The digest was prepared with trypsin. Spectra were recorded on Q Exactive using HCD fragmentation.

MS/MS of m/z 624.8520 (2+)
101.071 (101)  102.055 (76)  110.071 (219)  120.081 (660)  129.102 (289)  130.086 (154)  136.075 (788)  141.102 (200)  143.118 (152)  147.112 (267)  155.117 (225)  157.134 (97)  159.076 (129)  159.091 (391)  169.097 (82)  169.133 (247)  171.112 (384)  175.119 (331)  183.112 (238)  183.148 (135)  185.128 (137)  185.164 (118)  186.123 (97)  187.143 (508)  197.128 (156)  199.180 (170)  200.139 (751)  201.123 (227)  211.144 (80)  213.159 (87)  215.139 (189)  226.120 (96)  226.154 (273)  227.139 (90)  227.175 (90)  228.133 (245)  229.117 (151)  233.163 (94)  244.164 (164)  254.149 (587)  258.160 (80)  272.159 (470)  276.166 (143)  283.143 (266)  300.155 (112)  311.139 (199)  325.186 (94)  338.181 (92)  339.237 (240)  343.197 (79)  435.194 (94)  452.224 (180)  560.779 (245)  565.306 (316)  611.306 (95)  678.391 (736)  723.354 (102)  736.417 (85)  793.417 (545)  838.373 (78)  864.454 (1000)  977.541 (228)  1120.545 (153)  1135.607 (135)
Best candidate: IGTIADLINYR
Confidence: firm
Other contenders: -
Modified residues: none | Monoisotopic mass: 1247.6874 Da | Error: +1.6 ppm | Intensity explained: 61% | Bond coverage: 10 of 10 | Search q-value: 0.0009 | Neutral mass: 1247.689 Da | Order taken from the database: none
Annotated peaks:
mz,ion
864.454,y7
136.075,imm(Y)
200.139,internal IN-CO
678.391,y5
254.149,b3-H2O
793.417,y6
187.143,internal TI-CO
272.159,b3
171.112,b2
175.119,y1
565.306,y4
228.133,internal IN
977.541,y8
201.123,internal DL-CO
215.139,internal TI
452.224,y3
199.180,internal LI-CO
244.164,a3
197.128,internal TI-H2O
143.118,a2
229.117,internal DL
185.128,internal IA
1135.607,y10
159.076,internal GT
300.155,internal IAD
157.134,internal IA-CO
435.194,y3-NH3
338.181,y2
227.175,internal LI
343.197,internal GTIA